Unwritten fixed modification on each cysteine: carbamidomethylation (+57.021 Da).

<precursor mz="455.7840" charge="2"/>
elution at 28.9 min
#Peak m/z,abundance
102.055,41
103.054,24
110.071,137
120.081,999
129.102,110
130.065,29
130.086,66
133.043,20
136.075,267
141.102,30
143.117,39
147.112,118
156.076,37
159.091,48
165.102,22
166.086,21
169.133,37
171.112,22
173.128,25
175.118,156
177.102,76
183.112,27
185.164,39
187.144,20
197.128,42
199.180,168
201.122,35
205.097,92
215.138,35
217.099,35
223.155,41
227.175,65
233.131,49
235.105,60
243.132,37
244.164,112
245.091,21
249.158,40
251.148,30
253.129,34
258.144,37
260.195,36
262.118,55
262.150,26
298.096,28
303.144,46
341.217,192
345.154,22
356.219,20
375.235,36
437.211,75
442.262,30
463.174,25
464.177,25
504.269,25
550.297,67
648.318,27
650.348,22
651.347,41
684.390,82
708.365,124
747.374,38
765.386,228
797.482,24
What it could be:
1. LLEITPPK (0.99)
Formula: C43H75N9O12 | Monoisotopic mass: 909.5535 Da | Precursor mass error: -0.1 ppm | Matched intensity: 22% | Cleavages seen: 7 of 7 | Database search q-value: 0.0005 | Order not shown by the fragments: none
Peak annotations: 341.22 y3 | 199.18 a2 | 147.11 y1 | 244.16 y2 | 129.10 y1-H2O | 684.39 y6 | 130.09 y1-NH3 | 227.18 b2 | 102.06 imm. E | 442.26 y4 | 797.48 y7 | 356.22 b3
Probably mixed in: FGGTIFDR (2+, m/z 456.73): 175.12 y1 | 205.10 b2 | 262.12 b3 | 437.21 y3 | 550.30 y4 | 651.35 y5 | 708.37 y6 | 765.39 y7

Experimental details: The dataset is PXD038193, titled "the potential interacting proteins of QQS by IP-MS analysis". Taxonomy: Arabidopsis thaliana. Sample conditions: material: anthers; time: flower stage 12-15; genotype: QQS overexpression (35S:QQS-Flag); extract: anti-FLAG immunoprecipitation. Enzyme: trypsin. Fragmentation was carried out by HCD, with LTQ as the instrument.